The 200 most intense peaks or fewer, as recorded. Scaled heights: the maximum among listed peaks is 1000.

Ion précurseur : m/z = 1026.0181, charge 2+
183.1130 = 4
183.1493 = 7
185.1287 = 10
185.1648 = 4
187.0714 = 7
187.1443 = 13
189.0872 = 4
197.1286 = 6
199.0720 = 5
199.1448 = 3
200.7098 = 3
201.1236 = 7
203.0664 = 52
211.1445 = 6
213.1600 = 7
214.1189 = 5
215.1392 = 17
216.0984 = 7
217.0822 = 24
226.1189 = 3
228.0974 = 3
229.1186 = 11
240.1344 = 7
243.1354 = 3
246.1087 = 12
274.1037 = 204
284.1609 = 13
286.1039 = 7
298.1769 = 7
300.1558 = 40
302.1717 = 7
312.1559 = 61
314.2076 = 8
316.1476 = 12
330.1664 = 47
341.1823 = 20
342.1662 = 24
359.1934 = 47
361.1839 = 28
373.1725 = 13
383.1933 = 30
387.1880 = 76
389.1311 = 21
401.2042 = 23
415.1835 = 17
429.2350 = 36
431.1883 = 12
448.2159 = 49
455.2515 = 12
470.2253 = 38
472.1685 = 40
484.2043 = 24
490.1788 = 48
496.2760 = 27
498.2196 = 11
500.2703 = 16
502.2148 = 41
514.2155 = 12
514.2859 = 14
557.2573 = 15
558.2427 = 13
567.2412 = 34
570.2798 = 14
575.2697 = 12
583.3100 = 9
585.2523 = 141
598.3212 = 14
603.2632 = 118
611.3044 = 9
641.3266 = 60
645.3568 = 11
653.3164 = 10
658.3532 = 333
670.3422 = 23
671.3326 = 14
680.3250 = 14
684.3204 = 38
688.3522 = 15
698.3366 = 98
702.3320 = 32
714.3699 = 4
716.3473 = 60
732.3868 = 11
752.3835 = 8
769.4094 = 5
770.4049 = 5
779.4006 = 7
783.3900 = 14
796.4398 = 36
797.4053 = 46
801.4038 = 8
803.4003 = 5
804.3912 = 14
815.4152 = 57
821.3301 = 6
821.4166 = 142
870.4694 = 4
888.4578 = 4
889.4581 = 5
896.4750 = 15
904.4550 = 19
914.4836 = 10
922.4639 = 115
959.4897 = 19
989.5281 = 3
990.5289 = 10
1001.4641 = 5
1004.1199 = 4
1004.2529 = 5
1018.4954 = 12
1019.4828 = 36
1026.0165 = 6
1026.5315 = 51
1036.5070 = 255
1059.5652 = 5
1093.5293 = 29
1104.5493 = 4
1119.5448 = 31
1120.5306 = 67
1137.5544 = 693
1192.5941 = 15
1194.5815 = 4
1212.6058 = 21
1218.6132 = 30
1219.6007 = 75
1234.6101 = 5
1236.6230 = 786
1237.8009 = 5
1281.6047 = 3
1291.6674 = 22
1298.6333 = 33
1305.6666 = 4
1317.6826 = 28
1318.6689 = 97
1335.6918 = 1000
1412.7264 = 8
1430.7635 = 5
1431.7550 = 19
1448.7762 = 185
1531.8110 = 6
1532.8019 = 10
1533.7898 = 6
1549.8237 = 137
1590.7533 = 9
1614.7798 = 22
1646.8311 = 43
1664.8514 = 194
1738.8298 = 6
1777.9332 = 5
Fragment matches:
361.1839: y3+ +GER
448.2159: y4+ +S
658.3532: y6+ +PI
821.4166: y7+ +Y
922.4639: y8+ +T
1036.5070: y9+ +N
1137.5544: y10+ +T
1236.6230: y11+ +V
1335.6918: y12+ +V
1448.7762: y13+ +I
1549.8237: y14+ +T
1664.8514: y15+ +D
1777.9332: y16+ +I
203.0664: b2+ +SD
274.1037: b3+ +A
387.1880: b4+ +I
502.2148: b5+ +D
603.2632: b6+ +T
716.3473: b7+ +I
815.4152: b8+ +V
914.4836: b9+ +V
431.1883: y4-NH3+
641.3266: y6-NH3+
803.4003: y7-H2O+
804.3912: y7-NH3+
904.4550: y8-H2O+
1018.4954: y9-H2O+
1019.4828: y9-NH3+
1119.5448: y10-H2O+
1120.5306: y10-NH3+
1218.6132: y11-H2O+
1219.6007: y11-NH3+
1317.6826: y12-H2O+
1318.6689: y12-NH3+
1430.7635: y13-H2O+
1431.7550: y13-NH3+
1531.8110: y14-H2O+
1532.8019: y14-NH3+
1646.8311: y15-H2O+
484.2043: b5-H2O+
585.2523: b6-H2O+
698.3366: b7-H2O+
797.4053: b8-H2O+
896.4750: b9-H2O+
1212.6058: b12-H2O+
246.1087: a3+
359.1934: a4+
575.2697: a6+
688.3522: a7+
1026.0165: p++
183.1130: int. VT-H2O
183.1493: int. PI-CO
185.1287: int. AI
185.1648: int. IV-CO
187.0714: int. DA
187.1443: int. TI-CO
189.0872: int. DT-CO
197.1286: int. TI-H2O
199.0720: int. DT-H2O
199.1448: int. VV
201.1236: int. VT
211.1445: int. PI
213.1600: int. IV
215.1392: int. TI
216.0984: int. TN
217.0822: int. DT
229.1186: int. ID
298.1769: int. PIS
300.1558: int. DAI
312.1559: int. IDT-H2O
314.2076: int. TIV
330.1664: int. IDT
401.2042: int. AIDT
415.1835: int. DAID
429.2350: int. DTIV
Best match: SDAIDTIVVTNTYPISGER
Est. probability: 0.99
Close rivals: none
Mods: none | Formula: C88H143N23O33 | Monoisotopic mass: 2050.0219 Da | Precursor mass error: -0.1 ppm | Bond coverage: 14 of 18 | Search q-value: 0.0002 | Protein match: Ribose-phosphate pyrophosphokinase 1 (PRS1, P32895) | Taxon: Saccharomyces cerevisiae | Measured neutral mass: 2050.022 Da

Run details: Taxon: Saccharomyces cerevisiae. Strep-Tactin affinity pull-down eluates reduced (TCEP), alkylated (IAA), S-trap tryptic digestion, OASIS desalting; nano-LC C18 (50 cm) 90 min gradient, data-dependent HCD on Orbitrap Fusion Lumos. Experimental condition: material: affinity pull-down eluate. The proteins had been digested by trypsin. The mass spectrometer was Orbitrap Fusion Lumos. These are deconvoluted peaks, so an ion of higher charge, the precursor included, can appear at its 1+ m/z.